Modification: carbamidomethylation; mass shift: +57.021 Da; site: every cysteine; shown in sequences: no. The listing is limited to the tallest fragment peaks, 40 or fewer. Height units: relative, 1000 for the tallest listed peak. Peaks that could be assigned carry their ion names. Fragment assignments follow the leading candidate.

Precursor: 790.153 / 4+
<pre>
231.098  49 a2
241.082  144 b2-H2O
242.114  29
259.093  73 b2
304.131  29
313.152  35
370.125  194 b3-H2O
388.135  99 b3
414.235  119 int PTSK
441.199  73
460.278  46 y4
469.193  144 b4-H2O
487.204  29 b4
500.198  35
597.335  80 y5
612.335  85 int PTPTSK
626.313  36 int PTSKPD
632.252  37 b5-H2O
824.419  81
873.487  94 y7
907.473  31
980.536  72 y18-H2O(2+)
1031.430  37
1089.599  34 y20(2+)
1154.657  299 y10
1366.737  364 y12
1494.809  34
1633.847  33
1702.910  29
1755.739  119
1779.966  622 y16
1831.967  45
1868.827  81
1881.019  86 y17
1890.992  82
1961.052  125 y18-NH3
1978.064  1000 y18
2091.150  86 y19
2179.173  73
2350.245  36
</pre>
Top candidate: EEEVYSAATSLPTPTSKPDPAIYLHALEK (99%)
Formula: C142H221N33O48 | Theoretical neutral mass: 3156.5867 Da | Bonds covered: 13 of 28 | Protein: HAD-superfamily hydrolase (BJF96_g6066, A0A2J8D7C1) | Residues: 143-171 | Measured neutral mass: 3156.583 Da | Residues the ladder does not order: Y5-T9, P14-K17, P18-D19, P20-I22, Y23-L24, A26-K29

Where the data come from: The specimen is from Verticillium dahliae JR2. Protein cleavage by trypsin. MS instrument: Q Exactive HF. Where isotope peaks gave a fragment's charge, it was converted to its singly charged m/z.